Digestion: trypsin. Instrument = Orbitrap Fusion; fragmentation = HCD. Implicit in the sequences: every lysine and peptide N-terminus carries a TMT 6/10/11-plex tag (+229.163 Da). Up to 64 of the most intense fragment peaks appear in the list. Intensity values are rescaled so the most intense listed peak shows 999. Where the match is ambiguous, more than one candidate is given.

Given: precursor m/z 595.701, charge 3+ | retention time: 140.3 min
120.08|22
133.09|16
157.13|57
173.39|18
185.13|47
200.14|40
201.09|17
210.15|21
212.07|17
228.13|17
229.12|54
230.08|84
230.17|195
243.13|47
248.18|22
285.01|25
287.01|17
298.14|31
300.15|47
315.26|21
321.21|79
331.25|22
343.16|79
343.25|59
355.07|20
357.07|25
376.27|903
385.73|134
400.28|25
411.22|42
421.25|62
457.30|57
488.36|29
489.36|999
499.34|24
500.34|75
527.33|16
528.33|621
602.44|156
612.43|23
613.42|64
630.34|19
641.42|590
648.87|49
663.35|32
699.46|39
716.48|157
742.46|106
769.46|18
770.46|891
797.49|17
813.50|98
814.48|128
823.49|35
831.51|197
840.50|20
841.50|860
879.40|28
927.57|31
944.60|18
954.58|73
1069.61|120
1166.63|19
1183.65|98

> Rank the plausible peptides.
LGGALEAIDNLIK (firm, 99%)

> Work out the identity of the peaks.
int. AL-CO = 157.13; int. AL = 185.13; int. NL-CO = 200.14; int. EA = 201.09; int. NL = 228.13; int. ID = 229.12; int. DN = 230.08; tag ion = 230.17; int. LE = 243.13; int. AID = 300.15; a1 = 315.26; int. IDN = 343.16; b1 = 343.25; y1 = 376.27; b2 = 400.28; b3 = 457.30; y2 = 489.36; a4 = 500.34; b4 = 528.33; y3 = 602.44; a5 = 613.42; b5 = 641.42; y4-NH3 = 699.46; y4 = 716.48; a6 = 742.46; b6 = 770.46; y5-H2O = 813.50; y5-NH3 = 814.48; b7-H2O = 823.49; y5 = 831.51; b7 = 841.50; y6-NH3 = 927.57; y6 = 944.60; b8 = 954.58; b9 = 1069.61; b10-NH3 = 1166.63; b10 = 1183.65

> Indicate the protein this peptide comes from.
E3 ubiquitin-protein ligase MARCHF5 (March5, Q961R6), residues 134 to 146.

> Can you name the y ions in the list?
y1, y2, y3, y4, y5 and y6.

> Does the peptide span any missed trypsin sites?
No.